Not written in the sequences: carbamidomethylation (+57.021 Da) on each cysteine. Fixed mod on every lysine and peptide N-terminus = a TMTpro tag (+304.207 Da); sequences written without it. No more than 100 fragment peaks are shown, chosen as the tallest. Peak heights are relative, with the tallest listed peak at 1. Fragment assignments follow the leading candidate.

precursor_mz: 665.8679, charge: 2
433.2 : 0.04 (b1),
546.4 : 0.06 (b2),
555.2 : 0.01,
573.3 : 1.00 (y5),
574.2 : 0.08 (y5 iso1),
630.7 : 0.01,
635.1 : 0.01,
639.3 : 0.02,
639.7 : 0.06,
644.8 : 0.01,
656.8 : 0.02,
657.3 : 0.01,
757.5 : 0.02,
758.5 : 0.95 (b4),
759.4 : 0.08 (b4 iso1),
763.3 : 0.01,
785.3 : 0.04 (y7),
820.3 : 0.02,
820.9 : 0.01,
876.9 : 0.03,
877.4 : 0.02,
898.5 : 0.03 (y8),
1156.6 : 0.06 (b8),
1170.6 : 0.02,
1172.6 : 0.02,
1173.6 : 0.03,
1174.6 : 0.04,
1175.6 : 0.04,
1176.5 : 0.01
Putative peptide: QLPDPSVDR
ID confidence: 99%
PTMs: only the fixed ones; Chemical formula: C51[13C]7H96N14[15N]2O19; Precursor mass error: -0.1 ppm; Intensity explained: 85%; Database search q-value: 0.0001; Stretches of unproven order: P3-D4, P5-D8

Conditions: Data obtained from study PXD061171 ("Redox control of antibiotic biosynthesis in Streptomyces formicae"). The sample comes from Streptomyces formicae. Cleaved with trypsin. Run on Orbitrap Eclipse, fragmented with CID. MS2 resolution: low (0.5 m/z tolerance).